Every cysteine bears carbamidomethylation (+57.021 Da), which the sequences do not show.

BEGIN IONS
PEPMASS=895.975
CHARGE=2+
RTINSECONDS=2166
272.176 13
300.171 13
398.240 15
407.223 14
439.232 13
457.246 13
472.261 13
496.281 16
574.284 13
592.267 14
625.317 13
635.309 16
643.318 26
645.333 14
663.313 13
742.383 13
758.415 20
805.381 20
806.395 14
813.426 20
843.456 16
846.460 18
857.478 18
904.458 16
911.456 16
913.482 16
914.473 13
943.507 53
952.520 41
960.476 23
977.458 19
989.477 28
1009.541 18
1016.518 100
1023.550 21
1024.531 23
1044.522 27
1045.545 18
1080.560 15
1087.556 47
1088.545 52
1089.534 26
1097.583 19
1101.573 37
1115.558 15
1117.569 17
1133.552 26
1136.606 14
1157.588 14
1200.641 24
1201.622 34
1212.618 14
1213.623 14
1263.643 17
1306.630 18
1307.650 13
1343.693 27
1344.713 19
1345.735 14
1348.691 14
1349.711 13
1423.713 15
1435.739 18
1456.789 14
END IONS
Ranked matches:
#1 EILSFIVK(+226.08)ETETR, probability 0.40
Marked peaks: 635.31 is y_5+, 989.48 is y_6+, 1088.55 is y_7+, 1201.62 is y_8+, 1348.69 is y_9+, 1435.74 is y_10+

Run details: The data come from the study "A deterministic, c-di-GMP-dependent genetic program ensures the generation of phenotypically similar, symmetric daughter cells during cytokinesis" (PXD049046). This one is from Myxococcus xanthus. Recorded for this sample: material: cells; treatment: biotin 100 µM and cephalexin 35 µg/ml; time: 4 h; medium: 1% CTT liquid medium; extract: streptavidin enrichment of biotinylated proteins, on-bead tryptic digest. Cleavage enzyme: trypsin. Tandem mass spectra were obtained on Orbitrap Exploris 480 by means of HCD fragmentation.